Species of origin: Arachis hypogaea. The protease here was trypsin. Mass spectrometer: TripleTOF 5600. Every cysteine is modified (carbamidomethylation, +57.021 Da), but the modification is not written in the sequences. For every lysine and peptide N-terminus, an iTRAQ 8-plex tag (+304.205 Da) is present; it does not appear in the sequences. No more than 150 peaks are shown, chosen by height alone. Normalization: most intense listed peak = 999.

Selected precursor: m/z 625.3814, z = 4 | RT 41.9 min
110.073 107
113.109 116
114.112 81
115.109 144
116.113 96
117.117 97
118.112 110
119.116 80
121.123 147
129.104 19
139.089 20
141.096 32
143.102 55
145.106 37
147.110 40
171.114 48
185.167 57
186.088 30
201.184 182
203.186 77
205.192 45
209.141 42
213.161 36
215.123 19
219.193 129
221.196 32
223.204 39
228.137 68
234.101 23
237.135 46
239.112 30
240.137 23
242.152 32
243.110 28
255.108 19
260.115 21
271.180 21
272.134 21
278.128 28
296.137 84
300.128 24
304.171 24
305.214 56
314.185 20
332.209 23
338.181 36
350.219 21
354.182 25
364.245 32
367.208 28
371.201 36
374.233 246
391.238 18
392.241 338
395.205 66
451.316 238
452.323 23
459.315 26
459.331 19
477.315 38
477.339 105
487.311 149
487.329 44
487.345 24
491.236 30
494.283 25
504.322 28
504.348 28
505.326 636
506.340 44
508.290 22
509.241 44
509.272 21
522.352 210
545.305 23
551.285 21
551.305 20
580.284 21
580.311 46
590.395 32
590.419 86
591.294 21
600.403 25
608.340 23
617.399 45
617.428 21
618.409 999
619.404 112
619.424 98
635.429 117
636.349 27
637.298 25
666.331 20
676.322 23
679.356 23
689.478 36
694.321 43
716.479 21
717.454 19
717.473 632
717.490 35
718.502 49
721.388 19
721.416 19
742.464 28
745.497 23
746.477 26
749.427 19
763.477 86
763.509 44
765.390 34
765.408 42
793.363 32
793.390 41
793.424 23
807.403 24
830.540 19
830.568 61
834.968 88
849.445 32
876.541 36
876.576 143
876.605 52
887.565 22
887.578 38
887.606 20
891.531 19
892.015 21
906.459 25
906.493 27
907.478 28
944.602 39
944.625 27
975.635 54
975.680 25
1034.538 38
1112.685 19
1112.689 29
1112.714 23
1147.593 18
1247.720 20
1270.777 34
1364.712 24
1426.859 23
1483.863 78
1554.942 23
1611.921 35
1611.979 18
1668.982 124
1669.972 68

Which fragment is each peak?
451.316 [y1 +K], 522.352 [y2 +A], 635.429 [y3 +L], 763.509 [y4 +Q], 876.576 [y5 +I], 975.635 [y6 +V], 1112.714 [y7 +H], 1270.777 [y9 +GT], 1426.859 [y11 +GV], 1483.863 [y12 +G], 1554.942 [y13 +A], 1611.921 [y14 +G], 1668.982 [y15 +G], 834.968 [y15(2+)], 891.531 [y16(2+) +L], 392.241 [b1 +S], 505.326 [b2 +I], 618.409 [b3 +L], 717.473 [b4 +V], 830.568 [b5 +L], 887.578 [b6 +G], 944.602 [b7 +G], 617.428 [y3-H2O], 746.477 [y4-NH3], 487.311 [b2-H2O], 600.403 [b3-H2O], 364.245 [a1], 477.339 [a2], 590.419 [a3], 689.478 [a4], 171.114 [internal-LG], 186.088 [internal-GGA], 209.141 [internal-HV-CO], 237.135 [internal-HV], 239.112 [internal-TH], 338.181 [internal-THV], 350.219 [internal-HVI], 110.073 [immonium H], 113.109 [tag reporter], 114.112 [tag reporter], 115.109 [tag reporter], 116.113 [tag reporter], 117.117 [tag reporter], 118.112 [tag reporter], 119.116 [tag reporter], 452.323 [y1+i], 1669.972 [y15+i]

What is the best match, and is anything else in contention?
SILVLGGAGGVGTHVIQLAK
ID confidence: 0.99

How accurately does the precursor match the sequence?
We calculate m/z 625.3874, so the error is -9.6 ppm.

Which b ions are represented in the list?
b1, b2, b3, b4, b5, b6 and b7.